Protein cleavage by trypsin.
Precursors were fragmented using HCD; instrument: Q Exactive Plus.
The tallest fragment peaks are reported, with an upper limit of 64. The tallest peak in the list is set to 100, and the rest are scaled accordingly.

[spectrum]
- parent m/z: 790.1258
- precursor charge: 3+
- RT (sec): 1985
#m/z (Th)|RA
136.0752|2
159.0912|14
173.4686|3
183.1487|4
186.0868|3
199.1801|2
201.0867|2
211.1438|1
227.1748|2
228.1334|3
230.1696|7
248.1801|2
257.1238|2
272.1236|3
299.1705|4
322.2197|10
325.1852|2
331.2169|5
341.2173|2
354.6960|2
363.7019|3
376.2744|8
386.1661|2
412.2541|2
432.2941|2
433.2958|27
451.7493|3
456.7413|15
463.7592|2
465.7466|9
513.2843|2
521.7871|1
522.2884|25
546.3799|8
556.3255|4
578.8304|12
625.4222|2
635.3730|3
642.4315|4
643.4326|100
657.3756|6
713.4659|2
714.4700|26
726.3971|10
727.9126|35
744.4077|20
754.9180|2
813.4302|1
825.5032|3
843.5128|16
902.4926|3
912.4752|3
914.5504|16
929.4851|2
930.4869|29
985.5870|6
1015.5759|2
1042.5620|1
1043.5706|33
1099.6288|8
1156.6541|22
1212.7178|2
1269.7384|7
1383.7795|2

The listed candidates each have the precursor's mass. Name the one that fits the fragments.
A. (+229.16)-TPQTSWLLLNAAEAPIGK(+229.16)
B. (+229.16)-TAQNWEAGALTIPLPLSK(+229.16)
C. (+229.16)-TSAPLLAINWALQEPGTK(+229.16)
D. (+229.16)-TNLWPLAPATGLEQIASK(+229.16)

(+229.16)-TPQTSWLLLNAAEAPIGK(+229.16), choice A.

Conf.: 0.99
Fragment matches:
376.2744 y1
433.2958 y2
546.3799 y3
643.4326 y4
322.2197 y4^2+
714.4700 y5
843.5128 y6
914.5504 y7
985.5870 y8
1099.6288 y9
1212.7178 y10
331.2169 b1
556.3255 b3
657.3756 b4
744.4077 b5
930.4869 b6
1043.5706 b7
1156.6541 b8
1269.7384 b9
1383.7795 b10
625.4222 y4-18
825.5032 y6-18
726.3971 b5-18
912.4752 b6-18
902.4926 a6
1015.5759 a7
183.1487 internal-PI-28
186.0868 internal-NA
199.1801 internal-LL-28
201.0867 internal-AE
211.1438 internal-PI
227.1748 internal-LL
228.1334 internal-LN
257.1238 internal-NAA
272.1236 internal-AAE
299.1705 internal-LNA
341.2173 internal-LLN
386.1661 internal-NAAE
412.2541 internal-LLNA
159.0912 imm W
230.1696 whole tag